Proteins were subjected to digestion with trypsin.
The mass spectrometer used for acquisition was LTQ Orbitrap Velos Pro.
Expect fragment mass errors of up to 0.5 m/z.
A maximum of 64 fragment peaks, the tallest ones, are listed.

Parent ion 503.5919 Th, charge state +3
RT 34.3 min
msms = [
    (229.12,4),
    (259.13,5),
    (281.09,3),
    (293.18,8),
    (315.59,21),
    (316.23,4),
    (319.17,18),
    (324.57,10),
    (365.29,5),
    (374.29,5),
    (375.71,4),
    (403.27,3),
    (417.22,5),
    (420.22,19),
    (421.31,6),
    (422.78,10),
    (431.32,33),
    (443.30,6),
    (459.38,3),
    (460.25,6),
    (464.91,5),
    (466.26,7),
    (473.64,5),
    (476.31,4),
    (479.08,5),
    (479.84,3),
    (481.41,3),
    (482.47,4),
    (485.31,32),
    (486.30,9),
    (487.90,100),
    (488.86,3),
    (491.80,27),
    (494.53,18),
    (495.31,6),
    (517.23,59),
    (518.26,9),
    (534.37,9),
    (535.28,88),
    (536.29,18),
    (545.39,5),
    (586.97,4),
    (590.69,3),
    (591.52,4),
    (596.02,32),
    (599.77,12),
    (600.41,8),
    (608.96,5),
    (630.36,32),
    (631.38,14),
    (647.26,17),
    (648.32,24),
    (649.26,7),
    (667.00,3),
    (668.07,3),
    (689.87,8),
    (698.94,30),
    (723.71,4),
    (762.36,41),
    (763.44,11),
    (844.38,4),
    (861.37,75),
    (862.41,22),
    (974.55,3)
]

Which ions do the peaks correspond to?
319.17: y3 +GSR
420.22: y4 +T
535.28: y5 +D
648.32: y6 +I
324.57: y6++
374.29: y7++ +V
608.96: y11++
293.18: b2 +YE
534.37: b4 +QI
647.26: b5 +L
762.36: b6 +D
861.37: b7 +V
431.32: b7++
974.55: b8 +I
487.90: b8++
596.02: b10++ +DT
599.77: y11-H2O++
517.23: b4-NH3 or y5-H2O
536.29: y5 iso1
649.26: y6 iso1
763.44: b6 iso1

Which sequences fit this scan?
YEQILDVIDTGSR
How sure: very strong

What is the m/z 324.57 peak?
The peak at m/z 324.57 is assigned to y6++, which represents the last 6 residues (IDTGSR), charge 2+.

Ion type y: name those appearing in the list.
y3, y4, y5, y6, y7 and y11.